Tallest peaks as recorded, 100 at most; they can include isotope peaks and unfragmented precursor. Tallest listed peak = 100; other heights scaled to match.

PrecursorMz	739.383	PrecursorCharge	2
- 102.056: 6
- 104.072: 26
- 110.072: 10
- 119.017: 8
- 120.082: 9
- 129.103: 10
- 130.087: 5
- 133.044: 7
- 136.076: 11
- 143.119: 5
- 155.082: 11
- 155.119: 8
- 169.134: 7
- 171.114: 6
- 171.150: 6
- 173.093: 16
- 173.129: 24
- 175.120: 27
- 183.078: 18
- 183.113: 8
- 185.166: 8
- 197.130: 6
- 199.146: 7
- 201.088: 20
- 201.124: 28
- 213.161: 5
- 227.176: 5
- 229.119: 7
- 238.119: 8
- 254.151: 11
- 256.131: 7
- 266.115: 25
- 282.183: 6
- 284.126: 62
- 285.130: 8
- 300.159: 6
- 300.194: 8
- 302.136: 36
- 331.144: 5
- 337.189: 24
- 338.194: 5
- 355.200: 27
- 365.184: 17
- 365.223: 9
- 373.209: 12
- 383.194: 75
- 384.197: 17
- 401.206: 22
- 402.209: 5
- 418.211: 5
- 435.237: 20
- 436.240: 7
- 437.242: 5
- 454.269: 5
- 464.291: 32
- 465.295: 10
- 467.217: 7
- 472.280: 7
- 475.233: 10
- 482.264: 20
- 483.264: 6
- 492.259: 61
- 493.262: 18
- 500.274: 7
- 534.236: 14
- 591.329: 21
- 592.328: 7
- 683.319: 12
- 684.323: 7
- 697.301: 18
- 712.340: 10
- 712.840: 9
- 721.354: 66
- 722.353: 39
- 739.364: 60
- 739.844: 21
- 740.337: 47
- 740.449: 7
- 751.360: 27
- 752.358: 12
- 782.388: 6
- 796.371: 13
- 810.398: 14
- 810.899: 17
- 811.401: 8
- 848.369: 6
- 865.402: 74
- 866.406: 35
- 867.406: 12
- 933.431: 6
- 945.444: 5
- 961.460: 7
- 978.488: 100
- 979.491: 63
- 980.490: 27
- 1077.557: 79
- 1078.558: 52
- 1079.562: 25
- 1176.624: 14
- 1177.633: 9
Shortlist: {"Q(deam)ATVVLNC(cam)VGPYR": "firm"}
Mods: deamidation on Q1 and carbamidomethylation on C8; Calculated monoisotopic mass: 1476.7395 Da; Share of listed intensity explained: 64%; Organism: Homo sapiens; Order not fixed by the main ion series: Q1-A2, P11-Y12
Peak labels: 175.120 = y1 +R, 435.237 = y3 +PY, 492.259 = y4 +G, 591.329 = y5 +V, 751.360 = y6 +C(cam), 865.402 = y7 +N, 978.488 = y8 +L, 1077.557 = y9 +V, 1176.624 = y10 +V, 201.088 = b2 +Q(deam)A, 302.136 = b3 +T, 401.206 = b4 +V, 500.274 = b5 +V, 418.211 = y3-NH3, 475.233 = y4-NH3, 848.369 = y7-NH3, 961.460 = y8-NH3, 183.078 = b2-H2O, 284.126 = b3-H2O, 383.194 = b4-H2O, 482.264 = b5-H2O, 102.056 = a1, 173.093 = a2, 373.209 = a4, 472.280 = a5, 155.082 = int(GP), 171.150 = int(VV-CO), 173.129 = int(TV-CO), 183.113 = int(TV-H2O), 185.166 = int(VL-CO), 199.146 = int(VV), 201.124 = int(TV), 213.161 = int(VL), 254.151 = int(VGP), 282.183 = int(TVV-H2O), 300.194 = int(TVV), 133.044 = imm C(cam), 136.076 = imm Y, 285.130 = b3-H2O iso1, 384.197 = b4-H2O iso1, 402.209 = b4 iso1, 436.240 = y3 iso1, 483.264 = b5-H2O iso1, 493.262 = y4 iso1, 592.328 = y5 iso1, 752.358 = y6 iso1, 866.406 = y7 iso1, 867.406 = y7 iso2, 979.491 = y8 iso1, 980.490 = y8 iso2, 1078.558 = y9 iso1, 1079.562 = y9 iso2, 1177.633 = y10 iso1

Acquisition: The sample under study is from Homo sapiens. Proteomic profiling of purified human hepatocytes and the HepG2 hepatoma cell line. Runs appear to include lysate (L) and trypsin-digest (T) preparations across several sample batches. Digested with trypsin. Fragmentation was done with HCD.